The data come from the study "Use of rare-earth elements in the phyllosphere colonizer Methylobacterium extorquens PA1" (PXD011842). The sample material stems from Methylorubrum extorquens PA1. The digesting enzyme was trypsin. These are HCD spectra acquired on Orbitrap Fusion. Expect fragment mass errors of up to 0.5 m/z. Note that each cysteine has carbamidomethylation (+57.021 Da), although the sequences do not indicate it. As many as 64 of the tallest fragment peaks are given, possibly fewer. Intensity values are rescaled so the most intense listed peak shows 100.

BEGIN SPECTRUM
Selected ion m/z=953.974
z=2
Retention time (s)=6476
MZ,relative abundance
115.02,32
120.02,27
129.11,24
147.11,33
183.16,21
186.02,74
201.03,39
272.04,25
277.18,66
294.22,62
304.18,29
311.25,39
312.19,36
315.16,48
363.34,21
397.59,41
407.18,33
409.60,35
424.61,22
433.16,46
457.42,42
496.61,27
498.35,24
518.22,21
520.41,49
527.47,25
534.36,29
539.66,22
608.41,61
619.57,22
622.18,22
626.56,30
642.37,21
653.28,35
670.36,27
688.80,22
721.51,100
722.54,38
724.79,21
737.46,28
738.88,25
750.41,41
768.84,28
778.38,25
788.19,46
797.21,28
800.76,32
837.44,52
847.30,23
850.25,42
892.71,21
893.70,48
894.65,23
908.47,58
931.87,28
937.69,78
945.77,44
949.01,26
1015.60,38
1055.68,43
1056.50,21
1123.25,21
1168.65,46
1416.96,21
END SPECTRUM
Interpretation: (+43.01)-AAEPLTILFASESGNSEK
Assignment confidence: moderate
Precursor neutral mass: 1905.933 Da
Fragment ions: 721.51 b7-H2O, 186.02 b2, 608.41 b6-H2O, 908.47 y9, 837.44 y8, 315.16 b3, 1168.65 y11, 1055.68 y10, 750.41 y7, 722.54 b7-H2O M+1, 147.11 y1, 115.02 b1, 534.36 y5, 797.21 y15++, 120.02 immonium F, 129.11 y1-H2O, 1056.50 y10 M+1, 363.34 y3